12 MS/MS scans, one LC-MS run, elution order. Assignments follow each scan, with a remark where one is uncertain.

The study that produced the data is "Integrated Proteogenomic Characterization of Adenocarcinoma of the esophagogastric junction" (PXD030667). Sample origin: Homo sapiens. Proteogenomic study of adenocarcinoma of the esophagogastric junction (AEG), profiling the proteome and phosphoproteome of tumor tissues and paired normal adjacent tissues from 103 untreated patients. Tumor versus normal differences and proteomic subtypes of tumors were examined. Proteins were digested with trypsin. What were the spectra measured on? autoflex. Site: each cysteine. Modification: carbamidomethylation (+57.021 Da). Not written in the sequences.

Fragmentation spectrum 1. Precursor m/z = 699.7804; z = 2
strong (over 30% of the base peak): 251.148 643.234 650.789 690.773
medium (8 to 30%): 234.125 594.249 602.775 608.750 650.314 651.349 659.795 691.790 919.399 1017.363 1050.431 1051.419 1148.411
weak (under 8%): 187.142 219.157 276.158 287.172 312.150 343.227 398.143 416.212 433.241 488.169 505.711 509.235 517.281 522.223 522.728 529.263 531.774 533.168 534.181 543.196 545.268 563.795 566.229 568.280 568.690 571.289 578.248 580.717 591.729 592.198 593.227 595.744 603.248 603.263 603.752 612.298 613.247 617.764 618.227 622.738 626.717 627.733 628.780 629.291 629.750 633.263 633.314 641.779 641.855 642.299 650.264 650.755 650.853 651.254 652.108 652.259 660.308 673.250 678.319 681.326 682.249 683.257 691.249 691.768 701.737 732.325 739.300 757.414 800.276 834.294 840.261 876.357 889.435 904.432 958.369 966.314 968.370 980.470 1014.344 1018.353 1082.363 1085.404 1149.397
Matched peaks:
433.241  y(4)
633.314  y(6)
1017.363  y(9)
1148.411  y(10)
643.234  y(11)++
251.148  b(2)
966.314  b(8)
626.717  b(11)++
416.212  y(4)-NH3
919.399  y(9)-H3PO4
1050.431  y(10)-H3PO4
594.249  y(11)-H3PO4++
739.300  b(7)-H3PO4
650.789  p-H3PO4++
690.773  p-H2O++
Rank 1: IHMGS(ph)CAENTAK
Posterior probability: 99%
Other contenders: none in contention
Modifications: phosphorylation on S5
Chemical formula: C52H88N17O22PS2

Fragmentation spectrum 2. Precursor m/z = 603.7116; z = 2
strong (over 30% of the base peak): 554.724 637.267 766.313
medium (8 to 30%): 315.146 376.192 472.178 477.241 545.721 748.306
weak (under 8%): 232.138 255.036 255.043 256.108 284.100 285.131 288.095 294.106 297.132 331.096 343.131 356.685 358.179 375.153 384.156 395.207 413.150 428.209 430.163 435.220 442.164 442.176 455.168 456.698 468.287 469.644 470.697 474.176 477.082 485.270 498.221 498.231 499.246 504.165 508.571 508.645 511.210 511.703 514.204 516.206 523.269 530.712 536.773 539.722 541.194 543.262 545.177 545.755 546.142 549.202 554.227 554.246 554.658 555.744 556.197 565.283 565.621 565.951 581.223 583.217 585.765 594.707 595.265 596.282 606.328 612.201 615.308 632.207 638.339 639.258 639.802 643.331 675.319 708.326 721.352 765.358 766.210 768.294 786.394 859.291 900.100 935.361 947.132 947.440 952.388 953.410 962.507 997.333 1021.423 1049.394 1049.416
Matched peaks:
232.138  y(2)
376.192  y(4)
477.241  y(5)
637.267  y(6)
766.313  y(7)
952.388  y(8)
255.036  b(2)
358.179  y(4)-H2O
748.306  y(7)-H2O
935.361  y(8)-NH3
1021.423  y(9)-H3PO4
511.210  y(9)-H3PO4++
472.178  b(4)-H3PO4
632.207  b(5)-H3PO4
554.724  p-H3PO4++
594.707  p-H2O++
Rank 1: SS(ph)WECTGSGR
Posterior probability: 85%
Other contenders: S(ph)SWECTGSGR, 15%
Localization is not certain.
Modifications: phosphorylation on S2
Chemical formula: C44H68N15O21PS

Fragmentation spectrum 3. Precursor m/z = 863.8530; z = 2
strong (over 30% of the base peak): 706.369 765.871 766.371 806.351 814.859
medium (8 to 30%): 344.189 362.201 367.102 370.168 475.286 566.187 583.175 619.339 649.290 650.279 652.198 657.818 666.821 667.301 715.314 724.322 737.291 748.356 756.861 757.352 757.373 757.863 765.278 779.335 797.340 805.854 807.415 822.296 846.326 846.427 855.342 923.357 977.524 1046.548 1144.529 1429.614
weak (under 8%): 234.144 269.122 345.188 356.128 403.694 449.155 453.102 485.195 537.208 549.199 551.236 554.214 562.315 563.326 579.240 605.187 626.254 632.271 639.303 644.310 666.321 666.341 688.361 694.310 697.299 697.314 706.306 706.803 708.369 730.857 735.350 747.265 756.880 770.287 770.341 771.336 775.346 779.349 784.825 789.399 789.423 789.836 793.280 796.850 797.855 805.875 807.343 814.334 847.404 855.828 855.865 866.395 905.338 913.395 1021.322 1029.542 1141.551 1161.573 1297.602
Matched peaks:
234.144  y(2)
362.201  y(3)
475.286  y(4)
562.315  y(5)
619.339  y(6)
706.369  y(7)
807.415  y(8)
977.524  y(10)
1144.529  y(11)
367.102  b(3)
583.175  b(5)
1021.322  b(9)
344.189  y(3)-H2O
688.361  y(7)-H2O
789.399  y(8)-H2O
846.427  y(9)-H2O
847.404  y(9)-NH3
1046.548  y(11)-H3PO4
1161.573  y(12)-H3PO4
1429.614  y(14)-H3PO4
715.314  y(14)-H3PO4++
779.349  y(15)-H3PO4++
269.122  b(3)-H3PO4
370.168  b(4)-H3PO4
485.195  b(5)-H3PO4
652.198  b(6)-H3PO4
765.278  b(7)-H3PO4
822.296  b(8)-H3PO4
923.357  b(9)-H3PO4
814.859  p-H3PO4++
855.342  p-NH3++
Rank 1: AQS(ph)TDS(ph)LGTSGSLQSK
Posterior probability: 95%
Other contenders: none in contention
Modifications: phosphorylation on S3 and phosphorylation on S6
Chemical formula: C62H109N19O34P2

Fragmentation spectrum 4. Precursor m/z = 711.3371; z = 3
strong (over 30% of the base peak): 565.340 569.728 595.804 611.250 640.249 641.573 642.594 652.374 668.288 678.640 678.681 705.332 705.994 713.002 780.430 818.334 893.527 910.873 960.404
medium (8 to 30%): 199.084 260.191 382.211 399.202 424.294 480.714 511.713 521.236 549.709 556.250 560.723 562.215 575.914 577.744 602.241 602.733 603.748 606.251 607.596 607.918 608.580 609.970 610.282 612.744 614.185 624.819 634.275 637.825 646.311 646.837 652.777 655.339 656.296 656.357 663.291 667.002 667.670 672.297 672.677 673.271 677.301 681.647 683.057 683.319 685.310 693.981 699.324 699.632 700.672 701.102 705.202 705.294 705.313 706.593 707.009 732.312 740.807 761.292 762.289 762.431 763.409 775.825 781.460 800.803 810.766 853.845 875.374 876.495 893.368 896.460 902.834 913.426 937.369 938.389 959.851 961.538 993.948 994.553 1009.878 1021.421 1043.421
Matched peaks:
260.191  y(2)
565.340  y(5)
652.374  y(6)
780.430  y(7)
893.527  y(8)
994.553  y(9)
655.339  y(12)++
937.369  b(8)
569.728  b(10)++
740.807  b(13)++
762.431  y(7)-H2O
763.409  y(7)-NH3
382.211  y(7)-NH3++
876.495  y(8)-NH3
646.837  y(12)-NH3++
560.723  b(10)-H2O++
611.250  b(11)-H2O++
668.288  b(12)-NH3++
732.312  b(13)-NH3++
775.825  b(14)-NH3++
678.681  p-H3PO4+++
705.332  p-H2O+++
Rank 1: S(ph)RPSSDLNNSTLQSPAHLK
Posterior probability: 40%
Other contenders: SRPSS(ph)DLNNSTLQSPAHLK, 30%; SRPS(ph)SDLNNSTLQSPAHLK, 15%
Localization is not certain.

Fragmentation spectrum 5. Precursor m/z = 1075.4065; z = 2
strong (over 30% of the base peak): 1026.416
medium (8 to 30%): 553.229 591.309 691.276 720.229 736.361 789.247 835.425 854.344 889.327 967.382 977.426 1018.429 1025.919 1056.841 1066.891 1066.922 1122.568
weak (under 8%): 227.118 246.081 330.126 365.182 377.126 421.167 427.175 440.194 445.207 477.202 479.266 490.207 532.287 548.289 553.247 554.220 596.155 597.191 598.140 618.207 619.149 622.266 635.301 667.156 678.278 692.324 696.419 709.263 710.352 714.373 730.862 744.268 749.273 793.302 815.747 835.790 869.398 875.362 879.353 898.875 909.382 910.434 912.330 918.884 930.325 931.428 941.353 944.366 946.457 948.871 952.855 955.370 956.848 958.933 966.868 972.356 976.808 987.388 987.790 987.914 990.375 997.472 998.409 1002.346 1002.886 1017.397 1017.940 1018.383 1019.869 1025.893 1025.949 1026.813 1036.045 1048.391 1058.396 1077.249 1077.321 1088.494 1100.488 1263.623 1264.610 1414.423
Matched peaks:
548.289  y(4)
635.301  y(5)
736.361  y(6)
835.425  y(7)
967.382  y(17)++
553.229  b(6)
720.229  b(7)
1414.423  b(13)
1002.346  b(18)++
946.457  y(8)-H2O
854.344  y(15)-H3PO4++
622.266  b(7)-H3PO4
789.247  b(8)-H3PO4
709.263  b(14)-H3PO4++
889.327  b(17)-H3PO4++
1026.416  p-H3PO4++
1066.891  p-NH3++
Rank 1: SEAGHAS(ph)S(ph)PDSEVTSLCQK
Posterior probability: 90%
Other contenders: none in contention
Modifications: phosphorylation on S7 and phosphorylation on S8
Chemical formula: C79H130N24O40P2S

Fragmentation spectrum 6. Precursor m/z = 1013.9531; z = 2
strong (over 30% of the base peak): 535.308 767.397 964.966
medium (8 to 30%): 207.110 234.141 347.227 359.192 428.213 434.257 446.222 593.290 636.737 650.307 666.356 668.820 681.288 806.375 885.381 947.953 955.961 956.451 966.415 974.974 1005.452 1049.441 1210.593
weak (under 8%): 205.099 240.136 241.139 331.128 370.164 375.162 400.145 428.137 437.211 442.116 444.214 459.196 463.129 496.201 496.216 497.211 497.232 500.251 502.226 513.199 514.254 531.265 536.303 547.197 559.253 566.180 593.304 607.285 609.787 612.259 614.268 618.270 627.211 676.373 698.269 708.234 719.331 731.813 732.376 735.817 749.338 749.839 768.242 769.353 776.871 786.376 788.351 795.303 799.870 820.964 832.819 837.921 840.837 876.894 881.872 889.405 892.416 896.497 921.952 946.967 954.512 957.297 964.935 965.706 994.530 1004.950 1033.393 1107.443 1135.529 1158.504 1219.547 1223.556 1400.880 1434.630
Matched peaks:
234.141  y(2)
347.227  y(3)
434.257  y(4)
535.308  y(5)
666.356  y(6)
767.397  y(7)
994.530  y(9)
1210.593  y(11)
1434.630  y(13)
885.381  y(16)++
359.192  b(3)
446.222  b(4)
593.290  b(5)
650.307  b(6)
1033.393  b(9)
681.288  b(12)++
840.837  b(15)++
668.820  y(13)-H3PO4++
240.136  b(2)-H2O
428.213  b(4)-H2O
719.331  b(7)-H3PO4
806.375  b(8)-H3PO4
1049.441  b(10)-H3PO4
964.966  p-H3PO4++
1004.950  p-H2O++
1005.452  p-NH3++
Rank 1: KETSFGS(ph)SENITMTSLSK
Posterior probability: 95%
Other contenders: none in contention
Modifications: phosphorylation on S7
Chemical formula: C81H136N21O35PS

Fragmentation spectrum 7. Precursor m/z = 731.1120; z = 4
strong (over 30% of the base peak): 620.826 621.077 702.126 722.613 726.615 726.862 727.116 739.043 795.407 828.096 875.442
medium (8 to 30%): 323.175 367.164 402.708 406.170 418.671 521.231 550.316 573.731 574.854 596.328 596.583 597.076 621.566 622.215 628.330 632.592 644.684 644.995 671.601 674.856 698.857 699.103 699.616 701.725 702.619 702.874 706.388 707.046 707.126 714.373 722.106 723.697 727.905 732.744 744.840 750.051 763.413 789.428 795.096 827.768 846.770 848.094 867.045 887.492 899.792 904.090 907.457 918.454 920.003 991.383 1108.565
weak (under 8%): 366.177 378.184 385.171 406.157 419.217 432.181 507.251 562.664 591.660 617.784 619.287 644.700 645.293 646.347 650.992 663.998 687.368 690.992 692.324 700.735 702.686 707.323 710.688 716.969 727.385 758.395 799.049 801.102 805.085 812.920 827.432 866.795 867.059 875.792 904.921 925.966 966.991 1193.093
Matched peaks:
646.347  y(6)
887.492  y(8)
918.454  y(16)++
966.991  y(17)++
644.995  y(17)+++
739.043  y(20)+++
795.096  y(22)+++
827.432  y(23)+++
875.442  y(25)+++
698.857  y(27)++++
385.171  b(4)
707.323  b(8)
628.330  y(6)-H2O
367.164  b(4)-H2O
521.231  b(6)-H2O
795.407  b(17)-H3PO4++
726.615  p-H2O++++
726.862  p-NH3++++
507.251  PASGPP internal
699.103  y(27)++++ isotope
727.116  p-NH3++++ isotope
827.768  y(23)+++ isotope
828.096  y(23)+++ 2nd isotope
Rank 1: EPASGPPAPGKPPHISS(ph)HPLLQDLAATR
Posterior probability: 45%
Other contenders: EPASGPPAPGKPPHIS(ph)SHPLLQDLAATR, 40%
Localization is not certain.

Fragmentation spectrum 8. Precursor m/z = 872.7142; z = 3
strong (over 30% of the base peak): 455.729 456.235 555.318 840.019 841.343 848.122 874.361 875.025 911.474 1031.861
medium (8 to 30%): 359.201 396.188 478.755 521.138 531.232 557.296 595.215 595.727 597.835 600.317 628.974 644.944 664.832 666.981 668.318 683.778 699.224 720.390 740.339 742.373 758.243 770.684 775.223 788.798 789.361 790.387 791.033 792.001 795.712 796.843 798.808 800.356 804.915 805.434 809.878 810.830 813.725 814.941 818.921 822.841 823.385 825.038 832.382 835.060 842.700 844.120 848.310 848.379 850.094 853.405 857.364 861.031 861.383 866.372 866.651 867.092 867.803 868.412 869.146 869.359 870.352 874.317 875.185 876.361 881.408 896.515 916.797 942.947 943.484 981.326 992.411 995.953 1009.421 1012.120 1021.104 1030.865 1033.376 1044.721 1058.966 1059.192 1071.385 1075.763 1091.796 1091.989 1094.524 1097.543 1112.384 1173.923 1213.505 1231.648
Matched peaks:
896.515  y(8)
664.832  y(12)++
521.138  b(4)
1009.421  b(20)++
874.361  b(9)-H3PO4
1112.384  b(11)-H2O
Rank 1: DTHS(ph)PDAPAASGTSESEALISHLDK
Posterior probability: 50%
Other contenders: DT(ph)HSPDAPAASGTSESEALISHLDK, 10%; another sequence or form, 40%
Localization is not certain.

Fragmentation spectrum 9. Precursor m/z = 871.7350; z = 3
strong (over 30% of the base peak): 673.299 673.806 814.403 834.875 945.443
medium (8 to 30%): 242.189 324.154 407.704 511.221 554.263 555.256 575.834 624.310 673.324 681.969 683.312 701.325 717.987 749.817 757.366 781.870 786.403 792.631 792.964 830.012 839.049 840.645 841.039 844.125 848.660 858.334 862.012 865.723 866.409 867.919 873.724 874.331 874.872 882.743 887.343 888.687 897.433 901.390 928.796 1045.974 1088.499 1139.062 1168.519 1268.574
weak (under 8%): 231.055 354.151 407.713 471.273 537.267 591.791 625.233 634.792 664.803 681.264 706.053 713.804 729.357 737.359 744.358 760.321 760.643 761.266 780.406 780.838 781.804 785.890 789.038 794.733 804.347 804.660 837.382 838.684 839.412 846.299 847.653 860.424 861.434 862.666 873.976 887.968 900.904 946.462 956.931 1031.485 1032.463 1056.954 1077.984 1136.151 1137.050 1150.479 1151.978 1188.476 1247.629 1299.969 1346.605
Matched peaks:
673.299  y(12)++
834.875  y(15)++
956.931  y(17)++
554.263  b(5)
701.325  b(6)
814.403  b(7)
407.704  b(7)++
945.443  b(8)
1268.574  b(11)
634.792  b(11)++
1247.629  y(12)-H3PO4
624.310  y(12)-H3PO4++
737.359  y(14)-H3PO4++
785.890  y(15)-H3PO4++
683.312  b(6)-H2O
673.324  a(6)
786.403  a(7)
865.723  p-H2O+++
324.154  PPE internal
673.806  y(12)++ isotope
Rank 1: SEHTVFIMPPEPPPDDGKDLS(ph)PK
Posterior probability: 90%
Other contenders: none in contention
Modifications: phosphorylation on S21
Chemical formula: C113H174N27O40PS

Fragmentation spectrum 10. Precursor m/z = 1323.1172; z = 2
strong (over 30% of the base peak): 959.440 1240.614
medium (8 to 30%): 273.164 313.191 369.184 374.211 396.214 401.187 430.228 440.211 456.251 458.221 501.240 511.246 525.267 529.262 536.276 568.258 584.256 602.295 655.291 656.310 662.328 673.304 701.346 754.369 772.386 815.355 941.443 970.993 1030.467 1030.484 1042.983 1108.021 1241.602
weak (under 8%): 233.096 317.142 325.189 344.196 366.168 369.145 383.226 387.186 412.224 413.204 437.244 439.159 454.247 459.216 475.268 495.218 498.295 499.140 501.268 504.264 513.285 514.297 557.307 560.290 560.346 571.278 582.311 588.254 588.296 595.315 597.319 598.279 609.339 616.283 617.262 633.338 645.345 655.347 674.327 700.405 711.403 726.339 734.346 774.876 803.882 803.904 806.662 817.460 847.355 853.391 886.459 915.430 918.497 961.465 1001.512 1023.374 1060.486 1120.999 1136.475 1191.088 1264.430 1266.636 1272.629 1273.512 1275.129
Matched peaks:
374.211  y(3)
475.268  y(4)
959.440  y(8)
1030.484  y(9)
1240.614  y(11)
387.186  b(4)
458.221  b(5)
529.262  b(6)
616.283  b(7)
673.304  b(8)
772.386  b(9)
941.443  y(8)-H2O
774.876  y(14)-H3PO4++
815.355  y(14)-NH3++
440.211  b(5)-H2O
511.246  b(6)-H2O
598.279  b(7)-H2O
754.369  b(9)-H2O
430.228  a(5)
501.268  a(6)
588.296  a(7)
325.189  LGGP internal
Rank 1: DSLAAASGVLGGPQT(ph)PLAPEEETQAR
Posterior probability: 90%
Other contenders: none in contention
Modifications: phosphorylation on T15
Chemical formula: C108H178N31O44P

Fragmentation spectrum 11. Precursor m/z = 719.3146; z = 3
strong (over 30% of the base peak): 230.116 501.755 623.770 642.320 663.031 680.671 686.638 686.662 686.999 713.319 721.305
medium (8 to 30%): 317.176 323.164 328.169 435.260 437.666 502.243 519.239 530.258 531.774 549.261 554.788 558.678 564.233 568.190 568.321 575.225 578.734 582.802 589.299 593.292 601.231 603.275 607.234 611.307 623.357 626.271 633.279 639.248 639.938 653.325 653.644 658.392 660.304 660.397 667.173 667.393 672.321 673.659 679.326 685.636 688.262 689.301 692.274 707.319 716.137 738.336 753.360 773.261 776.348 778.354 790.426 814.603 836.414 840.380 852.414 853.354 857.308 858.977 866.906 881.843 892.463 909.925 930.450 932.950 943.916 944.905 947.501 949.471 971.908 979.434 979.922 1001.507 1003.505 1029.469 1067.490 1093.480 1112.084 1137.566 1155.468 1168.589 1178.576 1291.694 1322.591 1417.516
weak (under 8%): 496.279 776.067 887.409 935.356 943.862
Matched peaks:
658.392  y(5)
1001.507  y(8)
593.292  y(10)++
943.916  y(16)++
979.434  y(17)++
707.319  b(7)
437.666  b(8)++
1155.468  b(11)
1168.589  y(10)-NH3
930.450  y(17)-H3PO4++
776.348  b(8)-H3PO4
679.326  a(7)
686.662  p-H3PO4+++
713.319  p-H2O+++
686.999  p-H3PO4+++ isotope
Rank 1: TPAGGWHS(ph)PPSPDMQELLR
Posterior probability: 75%
Other contenders: TPAGGWHSPPS(ph)PDMQELLR, 15%
Localization is not certain.

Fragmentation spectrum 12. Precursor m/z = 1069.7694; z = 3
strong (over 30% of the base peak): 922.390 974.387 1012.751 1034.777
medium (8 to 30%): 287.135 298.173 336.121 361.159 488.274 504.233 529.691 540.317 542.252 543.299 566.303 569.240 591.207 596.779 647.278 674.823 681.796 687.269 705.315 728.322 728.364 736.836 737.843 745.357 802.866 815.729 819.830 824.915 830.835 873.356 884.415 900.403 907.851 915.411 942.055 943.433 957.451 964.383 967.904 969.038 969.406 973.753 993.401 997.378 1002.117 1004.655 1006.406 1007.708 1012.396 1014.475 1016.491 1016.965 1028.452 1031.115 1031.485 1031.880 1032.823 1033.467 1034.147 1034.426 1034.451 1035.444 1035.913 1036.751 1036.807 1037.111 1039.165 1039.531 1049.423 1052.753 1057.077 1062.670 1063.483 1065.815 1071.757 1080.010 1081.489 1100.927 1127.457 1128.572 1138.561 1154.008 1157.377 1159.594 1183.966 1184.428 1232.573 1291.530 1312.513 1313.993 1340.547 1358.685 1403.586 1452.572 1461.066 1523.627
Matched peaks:
504.233  y(4)
705.315  y(7)
569.240  y(11)++
969.406  y(18)++
1183.966  y(21)++
1312.513  y(23)++
1461.066  y(26)++
974.387  y(26)+++
1035.913  b(17)++
1452.572  b(26)++
287.135  y(2)-NH3
681.796  y(13)-NH3++
566.303  b(5)-H2O
922.390  b(16)-H3PO4++
1403.586  b(26)-H3PO4++
1037.111  p-H3PO4+++
298.173  LPS internal
Rank 1: (ac)-MLPSLQES(ph)M(ox)DGDEKELESSEEGGSAEER
Posterior probability: 30%
Other contenders: (ac)-MLPS(ph)LQESM(ox)DGDEKELESSEEGGSAEER, 25%; (ac)-MLPSLQESM(ox)DGDEKELES(ph)SEEGGSAEER, 15%; (ac)-MLPSLQESM(ox)DGDEKELESS(ph)EEGGSAEER, 15%
Localization is not certain.